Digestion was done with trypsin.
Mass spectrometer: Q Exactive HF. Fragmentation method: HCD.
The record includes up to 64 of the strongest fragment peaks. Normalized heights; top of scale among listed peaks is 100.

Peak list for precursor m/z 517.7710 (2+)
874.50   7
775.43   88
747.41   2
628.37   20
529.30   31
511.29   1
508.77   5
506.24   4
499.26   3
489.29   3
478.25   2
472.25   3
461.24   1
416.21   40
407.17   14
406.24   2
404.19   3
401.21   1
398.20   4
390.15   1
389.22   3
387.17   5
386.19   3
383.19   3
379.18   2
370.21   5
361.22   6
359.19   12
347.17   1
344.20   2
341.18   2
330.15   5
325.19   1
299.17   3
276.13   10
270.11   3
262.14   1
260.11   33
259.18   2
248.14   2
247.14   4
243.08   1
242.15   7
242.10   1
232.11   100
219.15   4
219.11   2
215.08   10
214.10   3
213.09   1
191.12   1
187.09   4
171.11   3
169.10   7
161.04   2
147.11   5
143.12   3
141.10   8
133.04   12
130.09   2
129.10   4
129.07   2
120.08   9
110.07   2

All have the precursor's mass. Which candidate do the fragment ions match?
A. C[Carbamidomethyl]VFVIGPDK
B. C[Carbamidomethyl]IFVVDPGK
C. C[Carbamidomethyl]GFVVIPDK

Answer: A
Matching the b and y ions to the spectrum gives 11 for A, 3 for B and 4 for C.

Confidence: confident
What each peak is: y1+ (147.11) | y2+ (262.14) | y3+ (359.19) | y4+ (416.21) | y5+ (529.30) | y6+ (628.37) | y7+ (775.43) | y8+ (874.50) | b2+ (260.11) | b3+ (407.17) | b4+ (506.24) | y1-H2O+ (129.10) | y1-NH3+ (130.09) | y3-H2O+ (341.18) | y4-H2O+ (398.20) | y5-H2O+ (511.29) | b2-H2O+ (242.10) | a1+ (133.04) | a2+ (232.11) | a3+ (379.18) | a4+ (478.25) | parent-H2O++ (508.77) | int. IG-CO (143.12) | int. IG (171.11) | int. PD (213.09) | int. VF-CO (219.15) | int. VF (247.14) | int. GPD (270.11) | int. IGPD (383.19) | Imm-F (120.08)